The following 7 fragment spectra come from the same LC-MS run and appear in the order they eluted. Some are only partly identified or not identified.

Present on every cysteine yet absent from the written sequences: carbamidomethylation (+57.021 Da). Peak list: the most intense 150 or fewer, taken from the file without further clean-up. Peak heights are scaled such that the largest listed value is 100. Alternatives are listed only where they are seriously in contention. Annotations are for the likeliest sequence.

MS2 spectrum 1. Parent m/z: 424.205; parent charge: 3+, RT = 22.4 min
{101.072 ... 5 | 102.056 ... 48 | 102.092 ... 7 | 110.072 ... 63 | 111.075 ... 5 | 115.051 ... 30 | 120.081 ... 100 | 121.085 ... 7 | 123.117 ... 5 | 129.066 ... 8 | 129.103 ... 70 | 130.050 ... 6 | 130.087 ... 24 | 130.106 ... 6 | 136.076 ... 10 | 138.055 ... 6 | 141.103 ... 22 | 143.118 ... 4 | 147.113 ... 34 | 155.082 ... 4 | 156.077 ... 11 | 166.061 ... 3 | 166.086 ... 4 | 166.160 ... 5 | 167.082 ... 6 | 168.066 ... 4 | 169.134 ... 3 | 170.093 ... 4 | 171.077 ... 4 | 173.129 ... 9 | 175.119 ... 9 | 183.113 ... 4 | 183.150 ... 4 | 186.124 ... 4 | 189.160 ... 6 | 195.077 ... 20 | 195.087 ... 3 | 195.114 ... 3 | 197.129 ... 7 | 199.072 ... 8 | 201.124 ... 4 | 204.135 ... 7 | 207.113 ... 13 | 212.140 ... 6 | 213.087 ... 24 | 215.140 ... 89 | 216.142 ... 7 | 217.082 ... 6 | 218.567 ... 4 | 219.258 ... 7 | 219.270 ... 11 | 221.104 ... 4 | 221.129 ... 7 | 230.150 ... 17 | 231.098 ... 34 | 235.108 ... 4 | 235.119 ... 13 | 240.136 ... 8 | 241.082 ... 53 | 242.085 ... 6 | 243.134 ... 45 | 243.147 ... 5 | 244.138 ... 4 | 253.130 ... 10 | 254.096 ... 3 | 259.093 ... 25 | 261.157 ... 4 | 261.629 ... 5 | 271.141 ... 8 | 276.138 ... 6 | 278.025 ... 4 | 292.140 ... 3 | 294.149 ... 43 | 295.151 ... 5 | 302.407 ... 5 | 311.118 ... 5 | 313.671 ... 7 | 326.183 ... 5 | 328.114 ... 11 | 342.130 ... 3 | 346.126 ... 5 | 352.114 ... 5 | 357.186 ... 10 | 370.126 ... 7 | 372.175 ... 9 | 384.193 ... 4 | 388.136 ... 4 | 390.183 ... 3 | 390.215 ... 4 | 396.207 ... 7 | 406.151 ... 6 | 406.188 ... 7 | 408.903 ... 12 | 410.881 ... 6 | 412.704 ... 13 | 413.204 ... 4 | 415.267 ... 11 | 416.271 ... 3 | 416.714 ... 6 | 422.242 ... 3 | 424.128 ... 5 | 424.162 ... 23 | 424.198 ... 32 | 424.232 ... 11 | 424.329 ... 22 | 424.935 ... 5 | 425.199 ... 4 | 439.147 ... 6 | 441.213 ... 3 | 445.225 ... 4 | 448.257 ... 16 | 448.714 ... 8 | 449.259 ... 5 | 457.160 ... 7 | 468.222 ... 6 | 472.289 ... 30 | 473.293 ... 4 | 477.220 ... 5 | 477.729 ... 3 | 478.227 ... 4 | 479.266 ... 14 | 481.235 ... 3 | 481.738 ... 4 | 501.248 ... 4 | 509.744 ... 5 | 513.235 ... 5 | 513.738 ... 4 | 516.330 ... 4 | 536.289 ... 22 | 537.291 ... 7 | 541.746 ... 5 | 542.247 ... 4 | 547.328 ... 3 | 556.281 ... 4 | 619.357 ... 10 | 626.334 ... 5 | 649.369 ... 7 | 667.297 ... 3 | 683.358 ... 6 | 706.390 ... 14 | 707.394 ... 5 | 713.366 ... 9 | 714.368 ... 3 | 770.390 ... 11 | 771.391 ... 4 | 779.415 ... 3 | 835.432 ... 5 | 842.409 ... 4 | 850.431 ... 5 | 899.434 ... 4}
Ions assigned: immonium F 120.081; a2 215.140; y1-H2O 129.103; immonium E 102.056; b2 243.134; y2 294.149; y1 147.113; y3-CH4SO 472.289; y1-NH3 130.087; y3 536.289; y2-CH4SO 230.150; y5-CH4SO 706.390; EES-H2O internal 328.114; y5 770.390; y4-CH4SO 619.357; b3 372.175; EEE-H2O internal 370.126; a2 isotope 216.142; immonium F isotope 121.085; y3 isotope 537.291; y2-H2O 276.138; y4 683.358; y1-H2O isotope 130.106; y2 isotope 295.151; y6-CH4SO 835.432; EES internal 346.126; y5-CH4SO isotope 707.394; b2 isotope 244.138; y3-CH4SO isotope 473.293; EEE internal 388.136; y5 isotope 771.391; y6 899.434; y6-H2O²⁺ 441.213
Top hit: LEEESFK[GG]M[Oxidation]K
Confidence: 0.95
Alternative assignments: -
Elemental formula: C54H87N13O20S
Calculated monoisotopic mass: 1269.5911 Da

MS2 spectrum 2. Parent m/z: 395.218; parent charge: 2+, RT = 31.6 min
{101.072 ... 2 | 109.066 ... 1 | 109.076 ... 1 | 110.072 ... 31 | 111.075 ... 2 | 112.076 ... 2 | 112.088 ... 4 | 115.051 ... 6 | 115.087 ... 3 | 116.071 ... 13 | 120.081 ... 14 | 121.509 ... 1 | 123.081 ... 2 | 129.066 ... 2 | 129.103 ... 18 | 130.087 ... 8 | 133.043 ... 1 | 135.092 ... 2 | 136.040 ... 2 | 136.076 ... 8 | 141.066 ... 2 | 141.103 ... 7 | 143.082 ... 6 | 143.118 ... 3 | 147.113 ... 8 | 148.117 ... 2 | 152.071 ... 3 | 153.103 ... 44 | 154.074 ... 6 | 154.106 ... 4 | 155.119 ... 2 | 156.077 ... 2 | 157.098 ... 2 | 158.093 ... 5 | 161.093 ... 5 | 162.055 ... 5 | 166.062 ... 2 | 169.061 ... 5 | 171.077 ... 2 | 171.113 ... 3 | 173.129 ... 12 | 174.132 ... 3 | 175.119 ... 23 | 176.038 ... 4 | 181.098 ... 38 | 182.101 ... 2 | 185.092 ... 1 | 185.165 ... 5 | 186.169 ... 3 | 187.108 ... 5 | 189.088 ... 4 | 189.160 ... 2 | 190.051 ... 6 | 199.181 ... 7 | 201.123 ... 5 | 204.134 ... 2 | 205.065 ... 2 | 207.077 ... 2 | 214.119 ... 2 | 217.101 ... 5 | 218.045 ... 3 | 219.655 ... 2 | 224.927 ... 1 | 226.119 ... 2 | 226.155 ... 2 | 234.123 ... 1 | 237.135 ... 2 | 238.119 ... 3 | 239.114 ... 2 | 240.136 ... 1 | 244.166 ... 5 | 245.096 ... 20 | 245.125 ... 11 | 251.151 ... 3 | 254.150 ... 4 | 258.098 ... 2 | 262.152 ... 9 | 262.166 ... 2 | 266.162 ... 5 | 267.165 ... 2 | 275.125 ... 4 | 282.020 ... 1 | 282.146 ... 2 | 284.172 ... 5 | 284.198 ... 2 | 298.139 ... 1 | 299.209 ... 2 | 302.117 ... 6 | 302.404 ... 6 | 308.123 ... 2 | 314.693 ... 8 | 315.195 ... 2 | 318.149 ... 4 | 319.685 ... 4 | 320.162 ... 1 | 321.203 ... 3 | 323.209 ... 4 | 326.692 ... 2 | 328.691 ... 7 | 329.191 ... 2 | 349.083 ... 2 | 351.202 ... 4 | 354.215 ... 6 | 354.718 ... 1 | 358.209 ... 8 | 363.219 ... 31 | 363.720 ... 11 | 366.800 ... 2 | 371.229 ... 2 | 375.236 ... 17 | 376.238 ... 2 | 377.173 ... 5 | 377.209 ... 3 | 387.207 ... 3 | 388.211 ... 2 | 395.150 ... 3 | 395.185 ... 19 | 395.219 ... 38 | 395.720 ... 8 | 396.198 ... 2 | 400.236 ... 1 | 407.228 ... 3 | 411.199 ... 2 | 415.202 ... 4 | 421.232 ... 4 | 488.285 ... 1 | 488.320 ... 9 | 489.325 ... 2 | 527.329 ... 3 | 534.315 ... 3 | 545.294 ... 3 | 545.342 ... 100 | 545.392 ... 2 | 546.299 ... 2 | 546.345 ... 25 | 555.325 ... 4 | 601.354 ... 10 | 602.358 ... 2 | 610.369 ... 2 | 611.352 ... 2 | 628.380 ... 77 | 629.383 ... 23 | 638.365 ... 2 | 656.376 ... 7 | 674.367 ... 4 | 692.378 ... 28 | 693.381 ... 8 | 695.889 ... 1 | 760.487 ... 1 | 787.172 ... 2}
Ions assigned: y5 545.342; y6-CH4SO 628.380; parent²⁺ 395.219; b2-CH4SO 181.098; parent-CH4SO²⁺ 363.219; y6 692.378; y5 isotope 546.345; y6-CH4SO isotope 629.383; y1 175.119; b2 245.096; y3 375.236; parent-CH4SO²⁺ isotope 363.720; y2-NH3 245.125; y2 262.152; y4 488.320; parent²⁺ isotope 395.720; y6 isotope 693.381; y3-NH3 358.209; b3 302.117; y1-NH3 158.093; a2 217.101; b4 415.202; immonium R-NH3 112.088; M[Oxidation]GL internal 318.149; y6-H2O 674.367; b4-CH4SO 351.202; b3-CH4SO 238.119; a4 387.207; y5-H2O 527.329; y3 isotope 376.238; GLLS internal 371.229; b2-CH4SO isotope 182.101; GLL internal 284.198; y4 isotope 489.325
Top hit: PM[Oxidation]GLLSR
Confidence: 0.90
Alternative assignments: -
Elemental formula: C33H60N10O10S
Calculated monoisotopic mass: 788.4215 Da

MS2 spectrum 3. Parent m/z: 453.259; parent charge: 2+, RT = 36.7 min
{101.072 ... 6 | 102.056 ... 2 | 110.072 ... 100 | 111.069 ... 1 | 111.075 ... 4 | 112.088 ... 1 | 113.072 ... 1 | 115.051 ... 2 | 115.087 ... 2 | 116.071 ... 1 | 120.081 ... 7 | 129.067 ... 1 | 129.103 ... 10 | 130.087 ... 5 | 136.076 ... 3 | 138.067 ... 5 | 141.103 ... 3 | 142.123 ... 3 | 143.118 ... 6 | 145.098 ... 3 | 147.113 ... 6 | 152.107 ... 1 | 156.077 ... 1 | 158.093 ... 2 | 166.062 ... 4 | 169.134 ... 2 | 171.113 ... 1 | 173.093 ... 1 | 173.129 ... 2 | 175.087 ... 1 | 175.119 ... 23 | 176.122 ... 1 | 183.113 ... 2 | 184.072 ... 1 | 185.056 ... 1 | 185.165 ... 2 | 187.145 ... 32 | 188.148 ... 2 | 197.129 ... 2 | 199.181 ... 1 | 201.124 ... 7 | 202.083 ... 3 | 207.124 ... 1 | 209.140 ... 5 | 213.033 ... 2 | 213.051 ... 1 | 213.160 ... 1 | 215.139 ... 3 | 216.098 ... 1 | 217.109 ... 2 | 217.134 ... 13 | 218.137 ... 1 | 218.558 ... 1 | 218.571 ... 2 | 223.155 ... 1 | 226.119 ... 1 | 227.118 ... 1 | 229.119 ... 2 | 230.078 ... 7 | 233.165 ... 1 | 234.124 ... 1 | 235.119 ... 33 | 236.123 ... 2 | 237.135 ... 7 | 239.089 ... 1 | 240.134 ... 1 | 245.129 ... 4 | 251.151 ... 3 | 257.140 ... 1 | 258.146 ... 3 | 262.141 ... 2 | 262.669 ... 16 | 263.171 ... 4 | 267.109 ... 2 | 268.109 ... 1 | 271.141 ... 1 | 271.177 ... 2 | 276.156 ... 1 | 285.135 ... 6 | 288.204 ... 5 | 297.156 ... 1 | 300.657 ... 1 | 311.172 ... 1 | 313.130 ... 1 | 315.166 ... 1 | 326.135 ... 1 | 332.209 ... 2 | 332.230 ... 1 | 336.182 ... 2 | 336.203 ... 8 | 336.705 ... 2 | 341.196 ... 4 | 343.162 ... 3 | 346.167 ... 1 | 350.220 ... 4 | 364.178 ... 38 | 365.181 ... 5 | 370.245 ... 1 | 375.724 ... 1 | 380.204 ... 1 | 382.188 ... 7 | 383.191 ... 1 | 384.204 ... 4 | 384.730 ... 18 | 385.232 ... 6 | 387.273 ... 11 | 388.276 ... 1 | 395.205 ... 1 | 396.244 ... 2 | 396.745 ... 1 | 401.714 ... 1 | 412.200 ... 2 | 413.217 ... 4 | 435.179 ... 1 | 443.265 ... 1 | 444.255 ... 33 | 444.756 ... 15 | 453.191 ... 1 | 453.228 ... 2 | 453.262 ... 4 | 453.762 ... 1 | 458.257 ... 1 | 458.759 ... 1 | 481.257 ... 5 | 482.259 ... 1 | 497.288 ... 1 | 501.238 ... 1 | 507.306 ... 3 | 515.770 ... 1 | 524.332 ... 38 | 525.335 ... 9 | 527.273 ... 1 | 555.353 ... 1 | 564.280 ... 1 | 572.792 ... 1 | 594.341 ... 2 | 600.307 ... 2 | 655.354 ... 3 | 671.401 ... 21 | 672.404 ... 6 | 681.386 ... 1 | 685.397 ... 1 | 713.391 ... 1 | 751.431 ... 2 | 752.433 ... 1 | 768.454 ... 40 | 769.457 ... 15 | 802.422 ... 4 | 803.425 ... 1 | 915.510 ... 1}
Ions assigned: -
Top hit: none found

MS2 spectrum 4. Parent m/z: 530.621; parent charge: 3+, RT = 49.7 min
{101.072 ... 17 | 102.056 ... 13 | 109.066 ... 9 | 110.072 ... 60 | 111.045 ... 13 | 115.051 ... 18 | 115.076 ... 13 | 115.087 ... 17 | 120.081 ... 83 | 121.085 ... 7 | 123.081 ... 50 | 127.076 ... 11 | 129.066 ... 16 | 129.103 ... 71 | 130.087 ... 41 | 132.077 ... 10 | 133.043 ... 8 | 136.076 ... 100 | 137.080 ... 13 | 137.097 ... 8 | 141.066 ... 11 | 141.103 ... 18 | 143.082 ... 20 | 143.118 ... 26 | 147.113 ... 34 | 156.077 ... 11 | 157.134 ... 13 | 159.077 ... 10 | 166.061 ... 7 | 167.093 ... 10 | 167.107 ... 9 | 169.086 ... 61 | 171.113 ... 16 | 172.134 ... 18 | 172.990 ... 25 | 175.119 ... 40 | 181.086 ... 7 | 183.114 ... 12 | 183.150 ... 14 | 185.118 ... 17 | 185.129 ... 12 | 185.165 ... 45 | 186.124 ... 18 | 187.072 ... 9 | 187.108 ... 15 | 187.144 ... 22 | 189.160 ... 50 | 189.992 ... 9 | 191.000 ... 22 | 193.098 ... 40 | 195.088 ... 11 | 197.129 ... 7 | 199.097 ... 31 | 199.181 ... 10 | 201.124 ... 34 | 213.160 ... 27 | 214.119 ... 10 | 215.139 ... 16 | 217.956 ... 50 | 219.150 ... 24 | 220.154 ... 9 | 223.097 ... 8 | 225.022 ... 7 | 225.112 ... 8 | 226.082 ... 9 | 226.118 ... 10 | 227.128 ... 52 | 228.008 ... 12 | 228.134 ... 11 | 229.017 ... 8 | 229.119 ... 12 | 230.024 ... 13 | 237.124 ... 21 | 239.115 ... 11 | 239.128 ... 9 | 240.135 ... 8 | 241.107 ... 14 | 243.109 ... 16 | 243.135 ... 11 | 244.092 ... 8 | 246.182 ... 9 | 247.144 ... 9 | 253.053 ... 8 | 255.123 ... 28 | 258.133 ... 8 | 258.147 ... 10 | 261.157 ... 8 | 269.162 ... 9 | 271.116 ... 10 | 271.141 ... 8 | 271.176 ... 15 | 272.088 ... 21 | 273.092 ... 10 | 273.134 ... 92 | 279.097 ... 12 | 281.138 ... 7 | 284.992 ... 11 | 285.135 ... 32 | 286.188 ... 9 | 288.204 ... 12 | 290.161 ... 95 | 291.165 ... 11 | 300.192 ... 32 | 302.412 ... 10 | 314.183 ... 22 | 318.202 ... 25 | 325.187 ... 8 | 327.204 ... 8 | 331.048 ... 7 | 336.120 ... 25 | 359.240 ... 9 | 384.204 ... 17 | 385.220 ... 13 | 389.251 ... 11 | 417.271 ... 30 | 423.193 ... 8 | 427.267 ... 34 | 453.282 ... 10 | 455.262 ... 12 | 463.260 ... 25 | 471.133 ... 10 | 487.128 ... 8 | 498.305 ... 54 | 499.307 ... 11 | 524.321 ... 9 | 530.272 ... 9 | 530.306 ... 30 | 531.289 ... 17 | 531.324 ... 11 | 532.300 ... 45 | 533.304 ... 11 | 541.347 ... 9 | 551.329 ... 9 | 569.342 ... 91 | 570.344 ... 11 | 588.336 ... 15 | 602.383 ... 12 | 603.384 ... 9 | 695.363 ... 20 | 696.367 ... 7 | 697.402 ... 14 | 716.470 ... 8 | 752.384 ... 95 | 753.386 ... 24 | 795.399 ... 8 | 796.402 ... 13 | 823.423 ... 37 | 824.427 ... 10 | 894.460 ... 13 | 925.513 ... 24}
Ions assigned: -
Top hit: unassigned

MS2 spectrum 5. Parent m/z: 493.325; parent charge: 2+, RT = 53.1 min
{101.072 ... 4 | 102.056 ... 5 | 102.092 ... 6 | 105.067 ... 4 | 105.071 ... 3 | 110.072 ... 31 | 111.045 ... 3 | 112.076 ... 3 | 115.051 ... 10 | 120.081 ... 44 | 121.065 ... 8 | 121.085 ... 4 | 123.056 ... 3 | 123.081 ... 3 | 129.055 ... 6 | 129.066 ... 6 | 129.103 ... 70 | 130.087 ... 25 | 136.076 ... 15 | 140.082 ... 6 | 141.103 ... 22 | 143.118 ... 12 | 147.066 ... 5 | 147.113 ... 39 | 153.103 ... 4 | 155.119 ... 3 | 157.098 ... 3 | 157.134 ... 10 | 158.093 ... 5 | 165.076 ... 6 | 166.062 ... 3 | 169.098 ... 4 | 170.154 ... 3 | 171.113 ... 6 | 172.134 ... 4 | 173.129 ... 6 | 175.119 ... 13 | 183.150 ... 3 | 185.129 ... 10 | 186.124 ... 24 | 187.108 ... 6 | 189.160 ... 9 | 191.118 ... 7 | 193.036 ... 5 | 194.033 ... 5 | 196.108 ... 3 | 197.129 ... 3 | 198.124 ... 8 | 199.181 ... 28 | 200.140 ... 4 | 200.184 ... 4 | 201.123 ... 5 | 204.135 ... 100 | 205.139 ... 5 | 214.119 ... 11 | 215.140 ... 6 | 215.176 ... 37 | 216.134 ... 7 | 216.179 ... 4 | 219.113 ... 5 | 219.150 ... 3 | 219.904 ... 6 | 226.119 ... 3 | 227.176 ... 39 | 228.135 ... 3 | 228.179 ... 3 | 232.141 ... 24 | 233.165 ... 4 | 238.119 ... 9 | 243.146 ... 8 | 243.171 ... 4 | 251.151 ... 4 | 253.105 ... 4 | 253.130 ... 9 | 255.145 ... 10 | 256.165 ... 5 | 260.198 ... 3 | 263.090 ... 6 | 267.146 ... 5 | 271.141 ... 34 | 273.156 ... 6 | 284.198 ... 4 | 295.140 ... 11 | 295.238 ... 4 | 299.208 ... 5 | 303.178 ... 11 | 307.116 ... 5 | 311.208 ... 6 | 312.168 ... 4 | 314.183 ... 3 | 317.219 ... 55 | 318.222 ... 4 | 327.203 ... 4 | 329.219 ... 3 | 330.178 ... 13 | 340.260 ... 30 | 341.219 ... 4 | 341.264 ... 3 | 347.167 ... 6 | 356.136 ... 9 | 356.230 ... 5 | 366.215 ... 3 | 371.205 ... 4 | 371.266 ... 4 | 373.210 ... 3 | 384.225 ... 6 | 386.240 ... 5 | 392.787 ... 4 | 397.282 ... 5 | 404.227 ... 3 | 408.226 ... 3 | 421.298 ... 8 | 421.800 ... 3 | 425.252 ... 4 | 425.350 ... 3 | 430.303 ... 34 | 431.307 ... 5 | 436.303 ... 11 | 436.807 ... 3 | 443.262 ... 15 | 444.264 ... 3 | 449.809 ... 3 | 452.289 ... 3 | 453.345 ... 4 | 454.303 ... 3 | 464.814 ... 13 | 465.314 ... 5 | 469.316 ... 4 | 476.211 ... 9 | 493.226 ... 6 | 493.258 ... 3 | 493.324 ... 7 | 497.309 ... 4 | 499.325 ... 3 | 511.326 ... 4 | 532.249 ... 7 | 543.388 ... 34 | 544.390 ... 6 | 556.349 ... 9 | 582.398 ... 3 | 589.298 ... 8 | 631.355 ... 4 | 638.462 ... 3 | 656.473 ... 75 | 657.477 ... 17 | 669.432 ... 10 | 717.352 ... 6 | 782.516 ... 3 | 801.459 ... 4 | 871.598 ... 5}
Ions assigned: y2 204.135; y6 656.473; y1-H2O 129.103; y3 317.219; y1 147.113; y5 543.388; y4 430.303; LLL internal 340.260; y1-NH3 130.087; y2-H2O 186.124; y6 isotope 657.477; b3 443.262; b2 330.178; b5 669.432; b4 556.349; parent²⁺ 493.324; y2-NH3 187.108; y5 isotope 544.390; y4 isotope 431.307; y2 isotope 205.139; y3-H2O 299.208; LLLG internal 397.282; LLG internal 284.198; y3 isotope 318.222; K[GG]LL internal 469.316; LLLL internal 453.345; b3-H2O 425.252; b2-H2O 312.168; b6 782.516; b3 isotope 444.264; y7²⁺ 449.809; LLL internal isotope 341.264; K[GG]LLL internal 582.398
Top hit: SK[GG]LLLLGK
Confidence: 0.95
Alternative assignments: -
Elemental formula: C45H84N12O12
Calculated monoisotopic mass: 984.6332 Da

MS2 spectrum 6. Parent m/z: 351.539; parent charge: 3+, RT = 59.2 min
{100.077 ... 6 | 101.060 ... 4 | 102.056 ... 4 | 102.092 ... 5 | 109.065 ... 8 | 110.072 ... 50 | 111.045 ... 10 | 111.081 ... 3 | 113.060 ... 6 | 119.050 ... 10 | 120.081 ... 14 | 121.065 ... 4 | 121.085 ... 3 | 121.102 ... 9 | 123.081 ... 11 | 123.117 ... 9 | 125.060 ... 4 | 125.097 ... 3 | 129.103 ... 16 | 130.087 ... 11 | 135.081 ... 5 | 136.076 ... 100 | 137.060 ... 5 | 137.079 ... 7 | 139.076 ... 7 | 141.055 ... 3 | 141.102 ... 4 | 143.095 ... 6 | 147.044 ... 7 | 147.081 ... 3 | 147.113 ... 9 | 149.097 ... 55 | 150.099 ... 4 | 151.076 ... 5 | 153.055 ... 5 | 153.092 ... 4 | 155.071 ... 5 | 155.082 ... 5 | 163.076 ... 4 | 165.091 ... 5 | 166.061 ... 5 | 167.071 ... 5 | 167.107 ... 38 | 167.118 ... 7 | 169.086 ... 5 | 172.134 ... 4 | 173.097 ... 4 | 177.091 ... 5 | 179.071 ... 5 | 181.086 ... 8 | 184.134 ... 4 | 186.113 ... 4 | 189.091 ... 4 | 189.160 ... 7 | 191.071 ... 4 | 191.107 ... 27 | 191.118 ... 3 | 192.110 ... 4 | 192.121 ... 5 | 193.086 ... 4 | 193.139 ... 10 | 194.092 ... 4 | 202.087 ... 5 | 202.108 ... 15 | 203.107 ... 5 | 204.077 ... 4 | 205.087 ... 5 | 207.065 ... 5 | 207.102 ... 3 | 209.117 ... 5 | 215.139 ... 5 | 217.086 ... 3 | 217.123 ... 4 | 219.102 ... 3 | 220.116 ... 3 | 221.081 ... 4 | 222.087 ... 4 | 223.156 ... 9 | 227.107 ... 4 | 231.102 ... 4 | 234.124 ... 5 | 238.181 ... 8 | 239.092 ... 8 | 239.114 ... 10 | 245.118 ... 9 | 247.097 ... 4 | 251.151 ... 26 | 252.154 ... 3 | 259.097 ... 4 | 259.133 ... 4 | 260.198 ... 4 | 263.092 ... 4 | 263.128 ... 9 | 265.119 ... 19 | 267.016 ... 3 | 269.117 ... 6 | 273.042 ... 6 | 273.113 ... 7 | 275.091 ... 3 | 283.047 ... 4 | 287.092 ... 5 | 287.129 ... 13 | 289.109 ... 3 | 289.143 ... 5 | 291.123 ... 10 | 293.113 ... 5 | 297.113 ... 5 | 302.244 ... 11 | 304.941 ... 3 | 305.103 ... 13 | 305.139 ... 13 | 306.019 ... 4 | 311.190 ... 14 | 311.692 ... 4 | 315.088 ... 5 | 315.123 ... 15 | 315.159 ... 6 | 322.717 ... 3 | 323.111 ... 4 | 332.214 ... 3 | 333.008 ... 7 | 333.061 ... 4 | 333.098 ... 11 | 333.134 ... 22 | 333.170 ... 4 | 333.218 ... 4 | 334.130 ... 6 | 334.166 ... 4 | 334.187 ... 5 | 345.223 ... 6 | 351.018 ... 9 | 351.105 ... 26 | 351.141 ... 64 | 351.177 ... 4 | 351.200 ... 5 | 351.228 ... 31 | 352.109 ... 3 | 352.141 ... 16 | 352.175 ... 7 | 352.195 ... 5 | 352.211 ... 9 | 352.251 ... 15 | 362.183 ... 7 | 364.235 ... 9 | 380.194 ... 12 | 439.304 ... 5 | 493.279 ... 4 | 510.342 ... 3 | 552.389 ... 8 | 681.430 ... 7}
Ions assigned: -
Top hit: no confident match

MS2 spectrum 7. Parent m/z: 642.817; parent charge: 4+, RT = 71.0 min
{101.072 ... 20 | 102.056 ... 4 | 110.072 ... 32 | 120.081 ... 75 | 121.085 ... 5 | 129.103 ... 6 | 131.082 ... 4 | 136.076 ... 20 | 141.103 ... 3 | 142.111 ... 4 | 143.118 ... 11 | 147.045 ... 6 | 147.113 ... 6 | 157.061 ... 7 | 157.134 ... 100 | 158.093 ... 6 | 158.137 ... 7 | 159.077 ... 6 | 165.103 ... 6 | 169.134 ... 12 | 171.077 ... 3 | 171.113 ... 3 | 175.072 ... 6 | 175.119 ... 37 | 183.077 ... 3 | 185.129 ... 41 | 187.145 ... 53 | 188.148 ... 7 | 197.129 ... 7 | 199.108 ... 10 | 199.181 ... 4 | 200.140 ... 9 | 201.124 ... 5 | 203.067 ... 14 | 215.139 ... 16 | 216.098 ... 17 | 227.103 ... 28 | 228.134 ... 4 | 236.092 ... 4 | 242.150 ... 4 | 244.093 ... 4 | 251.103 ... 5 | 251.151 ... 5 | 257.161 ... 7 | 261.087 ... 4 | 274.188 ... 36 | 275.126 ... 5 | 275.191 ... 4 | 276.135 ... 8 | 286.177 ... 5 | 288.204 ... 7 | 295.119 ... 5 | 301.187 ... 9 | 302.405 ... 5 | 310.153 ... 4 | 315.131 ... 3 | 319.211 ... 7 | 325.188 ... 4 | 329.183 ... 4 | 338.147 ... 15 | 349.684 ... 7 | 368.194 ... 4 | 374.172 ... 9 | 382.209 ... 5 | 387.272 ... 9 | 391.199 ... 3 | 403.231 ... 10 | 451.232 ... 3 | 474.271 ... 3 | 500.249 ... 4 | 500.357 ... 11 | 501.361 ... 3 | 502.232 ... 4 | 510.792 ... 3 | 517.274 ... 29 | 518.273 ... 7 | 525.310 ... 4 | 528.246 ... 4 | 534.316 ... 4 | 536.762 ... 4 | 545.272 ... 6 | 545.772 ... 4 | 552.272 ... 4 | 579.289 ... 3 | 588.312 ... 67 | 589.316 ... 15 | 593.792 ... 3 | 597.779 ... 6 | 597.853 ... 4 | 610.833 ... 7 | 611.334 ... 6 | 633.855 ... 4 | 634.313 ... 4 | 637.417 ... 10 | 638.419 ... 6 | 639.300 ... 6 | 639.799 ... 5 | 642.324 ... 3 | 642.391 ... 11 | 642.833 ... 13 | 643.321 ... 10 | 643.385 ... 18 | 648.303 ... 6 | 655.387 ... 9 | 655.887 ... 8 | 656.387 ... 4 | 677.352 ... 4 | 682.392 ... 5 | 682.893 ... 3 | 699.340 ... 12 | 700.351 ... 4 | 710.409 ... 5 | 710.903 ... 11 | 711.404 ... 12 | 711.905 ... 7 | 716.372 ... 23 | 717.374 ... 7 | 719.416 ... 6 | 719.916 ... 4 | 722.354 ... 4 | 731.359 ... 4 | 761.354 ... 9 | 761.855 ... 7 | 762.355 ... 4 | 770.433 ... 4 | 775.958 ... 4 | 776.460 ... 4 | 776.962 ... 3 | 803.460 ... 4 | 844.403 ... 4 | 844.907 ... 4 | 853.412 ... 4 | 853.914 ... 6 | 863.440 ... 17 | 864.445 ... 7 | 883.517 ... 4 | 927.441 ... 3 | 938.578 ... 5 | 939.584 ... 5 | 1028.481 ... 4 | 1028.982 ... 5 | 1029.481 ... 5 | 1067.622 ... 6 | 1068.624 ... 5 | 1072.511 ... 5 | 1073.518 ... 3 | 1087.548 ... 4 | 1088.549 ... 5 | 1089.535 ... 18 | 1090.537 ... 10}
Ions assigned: -
Top hit: unknown

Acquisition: This sample is of Homo sapiens origin. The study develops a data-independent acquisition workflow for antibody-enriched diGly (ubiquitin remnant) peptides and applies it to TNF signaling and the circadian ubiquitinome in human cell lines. Experimental condition: strain: U2OS; material: cells; treatment: MG132 (proteasome inhibitor); dose: 10 µM; time: 4 h; medium: DMEM with 10% fetal bovine serum; extract: diGly (K-ε-GG) antibody enrichment; fraction: pool P2. The protease used was trypsin. Recorded with HCD fragmentation (instrument: Q Exactive).